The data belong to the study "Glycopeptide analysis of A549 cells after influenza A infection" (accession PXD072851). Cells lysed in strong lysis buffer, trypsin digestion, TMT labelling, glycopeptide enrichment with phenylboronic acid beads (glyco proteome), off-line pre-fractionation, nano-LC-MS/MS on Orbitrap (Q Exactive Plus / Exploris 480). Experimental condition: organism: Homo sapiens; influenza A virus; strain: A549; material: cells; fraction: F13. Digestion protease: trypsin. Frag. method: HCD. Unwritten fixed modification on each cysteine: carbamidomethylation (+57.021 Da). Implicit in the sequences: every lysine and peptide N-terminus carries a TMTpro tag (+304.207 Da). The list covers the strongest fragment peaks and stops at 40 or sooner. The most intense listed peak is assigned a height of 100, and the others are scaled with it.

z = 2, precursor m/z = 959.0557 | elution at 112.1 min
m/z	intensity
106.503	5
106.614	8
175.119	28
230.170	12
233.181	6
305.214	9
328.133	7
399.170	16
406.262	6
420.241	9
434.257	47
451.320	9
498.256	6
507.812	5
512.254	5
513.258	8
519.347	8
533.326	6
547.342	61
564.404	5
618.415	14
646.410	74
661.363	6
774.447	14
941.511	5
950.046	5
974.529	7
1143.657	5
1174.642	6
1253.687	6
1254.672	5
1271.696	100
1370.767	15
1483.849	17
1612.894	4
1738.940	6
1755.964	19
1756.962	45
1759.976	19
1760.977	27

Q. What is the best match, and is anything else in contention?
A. ELVPSLAEISALSQR
Match probability: 99%
Could also be: none

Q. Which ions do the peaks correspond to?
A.
175.119,y1+
661.363,y6+
774.447,y7+
974.529,y9+
1174.642,y11+
1271.696,y12+
1370.767,y13+
1483.849,y14+
434.257,b1+
547.342,b2+
646.410,b3+
1143.657,b8+
1253.687,y12-H2O+
1254.672,y12-NH3+
406.262,a1+
519.347,a2+
618.415,a3+
950.046,parent-H2O++
498.256,internal PSLAE
305.214,intact tag

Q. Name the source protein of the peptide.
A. Pleckstrin homology domain-containing family H member 3 (PLEKHH3, Q7Z736, Homo sapiens), residues 387 to 401.

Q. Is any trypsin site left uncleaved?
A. No site was missed.

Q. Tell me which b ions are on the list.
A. b1, b2, b3 and b8.

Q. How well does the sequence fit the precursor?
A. The computed m/z is 959.0524; the error is therefore +3.4 ppm.